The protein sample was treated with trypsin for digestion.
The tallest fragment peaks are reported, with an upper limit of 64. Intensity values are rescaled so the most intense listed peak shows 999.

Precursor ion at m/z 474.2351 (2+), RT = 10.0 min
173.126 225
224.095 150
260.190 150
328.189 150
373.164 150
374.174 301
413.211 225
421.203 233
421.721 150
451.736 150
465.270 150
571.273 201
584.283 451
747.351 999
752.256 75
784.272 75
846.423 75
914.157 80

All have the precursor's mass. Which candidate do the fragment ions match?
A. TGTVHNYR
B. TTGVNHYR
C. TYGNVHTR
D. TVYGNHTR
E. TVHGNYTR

(D)
Compare the matched b and y ions: 1 for A, 1 for B, 2 for C, 6 for D and 3 for E.

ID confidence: high
Annotated peaks:
173.126: a2
374.174: y6^2
413.211: y3
421.203: b4
584.283: y5
747.351: y6
846.423: y7